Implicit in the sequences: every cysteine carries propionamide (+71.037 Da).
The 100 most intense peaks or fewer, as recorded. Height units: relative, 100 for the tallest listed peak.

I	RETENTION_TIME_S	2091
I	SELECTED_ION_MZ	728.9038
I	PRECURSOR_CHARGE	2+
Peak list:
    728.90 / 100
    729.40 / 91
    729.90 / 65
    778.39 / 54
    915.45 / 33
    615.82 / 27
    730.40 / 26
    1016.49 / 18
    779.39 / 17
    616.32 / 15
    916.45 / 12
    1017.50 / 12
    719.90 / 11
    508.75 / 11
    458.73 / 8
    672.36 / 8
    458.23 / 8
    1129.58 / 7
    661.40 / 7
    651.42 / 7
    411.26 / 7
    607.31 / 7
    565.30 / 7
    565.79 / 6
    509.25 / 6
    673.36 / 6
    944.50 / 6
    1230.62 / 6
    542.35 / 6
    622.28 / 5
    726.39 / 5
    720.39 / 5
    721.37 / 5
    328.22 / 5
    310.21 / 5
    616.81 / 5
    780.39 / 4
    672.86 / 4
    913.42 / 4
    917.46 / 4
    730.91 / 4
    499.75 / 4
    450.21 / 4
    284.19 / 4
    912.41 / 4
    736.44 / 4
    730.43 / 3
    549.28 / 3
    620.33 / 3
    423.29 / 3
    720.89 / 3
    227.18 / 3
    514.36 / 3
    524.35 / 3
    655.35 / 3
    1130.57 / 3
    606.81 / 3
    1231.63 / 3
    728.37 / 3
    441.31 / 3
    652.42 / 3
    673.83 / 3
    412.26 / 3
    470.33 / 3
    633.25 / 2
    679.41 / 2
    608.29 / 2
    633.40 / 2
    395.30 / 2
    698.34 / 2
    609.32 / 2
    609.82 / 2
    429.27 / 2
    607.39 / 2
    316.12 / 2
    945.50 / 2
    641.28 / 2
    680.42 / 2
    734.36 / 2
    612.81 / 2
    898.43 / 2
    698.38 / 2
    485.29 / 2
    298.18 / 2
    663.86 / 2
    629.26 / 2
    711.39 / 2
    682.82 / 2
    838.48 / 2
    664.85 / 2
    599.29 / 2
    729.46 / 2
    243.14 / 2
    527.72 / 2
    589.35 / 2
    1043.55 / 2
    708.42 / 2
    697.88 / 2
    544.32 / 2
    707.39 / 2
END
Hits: {"ILTLTHGTAVCTR": "confident, 99%"}
Mods: only the fixed ones
Share of listed intensity explained: 83%
Cleavages seen: 10 of 12
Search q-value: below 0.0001
Protein: Fatty acid-binding protein, heart (FABP3, P05413)
Organism: Homo sapiens
Fragment annotation: 728.90 parent^2, 729.40 parent^2+i, 729.90 parent^2+2i, 778.39 y7, 915.45 y8, 615.82 y11^2, 730.40 parent^2+3i, 1016.49 y9, 779.39 y7+i, 616.32 y11^2+i, 916.45 y8+i, 1017.50 y9+i, 719.90 parent-H2O^2, 508.75 y9^2, 458.73 y8^2+i, 672.36 y12^2, 458.23 y8^2, 1129.58 y10, 661.40 b6-H2O, 651.42 a6, 607.31 y11-NH3^2, 565.30 y10^2, 565.79 y10^2+i, 673.36 y12^2+2i, 1230.62 y11, 542.35 b5, 720.39 parent-NH3^2, 721.37 y6, 328.22 b3, 310.21 b3-H2O, 780.39 y7+2i, 672.86 y12^2+i, 917.46 y8+2i, 499.75 y9-H2O^2, 450.21 y3, 736.44 b7, 549.28 y4, 620.33 y5, 423.29 b4-H2O, 720.89 parent-NH3^2+i, 227.18 b2, 514.36 a5, 524.35 b5-H2O, 606.81 y11-H2O^2, 1231.63 y11+i, 441.31 b4, 652.42 a6+i, 679.41 b6, 429.27 LTLT internal, 898.43 y8-NH3

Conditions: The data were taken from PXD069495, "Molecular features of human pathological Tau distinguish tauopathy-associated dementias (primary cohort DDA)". organism=Homo sapiens. The sample: material: cerebral cortex; clinical group: chronic traumatic encephalopathy; extract: sarkosyl-insoluble fraction. Digestion was done with trypsin. The spectra were recorded on timsTOF Pro.